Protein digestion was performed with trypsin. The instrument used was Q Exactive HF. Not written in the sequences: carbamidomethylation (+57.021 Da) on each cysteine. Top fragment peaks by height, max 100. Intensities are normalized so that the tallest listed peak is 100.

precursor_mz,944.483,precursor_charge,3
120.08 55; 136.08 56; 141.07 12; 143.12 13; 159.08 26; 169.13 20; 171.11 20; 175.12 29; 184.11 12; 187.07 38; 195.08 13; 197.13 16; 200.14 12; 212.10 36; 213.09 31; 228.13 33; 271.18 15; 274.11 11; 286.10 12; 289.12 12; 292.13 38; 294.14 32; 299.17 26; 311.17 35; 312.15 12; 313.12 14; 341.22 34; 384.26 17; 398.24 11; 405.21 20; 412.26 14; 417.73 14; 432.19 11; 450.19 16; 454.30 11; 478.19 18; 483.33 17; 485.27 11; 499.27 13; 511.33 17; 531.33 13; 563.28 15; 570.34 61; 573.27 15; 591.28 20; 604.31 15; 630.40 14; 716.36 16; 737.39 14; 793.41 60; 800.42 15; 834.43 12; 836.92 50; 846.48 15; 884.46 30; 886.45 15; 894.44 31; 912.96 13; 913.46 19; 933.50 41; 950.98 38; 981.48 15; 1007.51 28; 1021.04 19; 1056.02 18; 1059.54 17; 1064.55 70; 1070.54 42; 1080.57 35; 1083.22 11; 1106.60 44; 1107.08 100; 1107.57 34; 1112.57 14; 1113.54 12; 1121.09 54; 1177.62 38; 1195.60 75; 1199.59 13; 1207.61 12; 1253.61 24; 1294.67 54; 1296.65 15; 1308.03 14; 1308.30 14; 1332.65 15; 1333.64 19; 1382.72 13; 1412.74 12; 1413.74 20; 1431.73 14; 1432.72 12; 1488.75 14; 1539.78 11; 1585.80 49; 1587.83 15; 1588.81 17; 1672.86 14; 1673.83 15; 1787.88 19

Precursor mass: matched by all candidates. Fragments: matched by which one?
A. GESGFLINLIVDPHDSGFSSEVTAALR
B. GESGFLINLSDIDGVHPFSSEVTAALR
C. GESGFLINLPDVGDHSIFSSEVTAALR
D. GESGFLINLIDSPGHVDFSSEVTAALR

D, namely GESGFLINLIDSPGHVDFSSEVTAALR. b and y ions matched in the spectrum: 17 for A, 18 for B, 15 for C and 26 for D.

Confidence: 99%
Explained peaks: F immonium 120.08; a2 159.08; y1 175.12; b2 187.07; int. IN-28 200.14; int. IN 228.13; y2-17 271.18; b3 274.11; int. SGF 292.13; b4-18 313.12; int. LIN 341.22; int. SGFL 405.21; int. LINL 454.30; b5 478.19; y5 531.33; a6 563.28; b6-18 573.27; b6 591.28; y6 630.40; y13^2+ 716.36; y15^2+ 793.41; y16^2+ 836.92; y8 846.48; y17^2+ 894.44; b9-18 913.46; y9 933.50; y18^2+ 950.98; y19^2+ 1007.51; y20-17^2+ 1056.02; y20^2+ 1064.55; y10 1080.57; y21-17^2+ 1112.57; y21^2+ 1121.09; y22^2+ 1177.62; y11 1195.60; y12 1294.67; b14-18 1382.72; y13 1431.73; y14 1488.75; y15 1585.80; y16 1672.86; y17 1787.88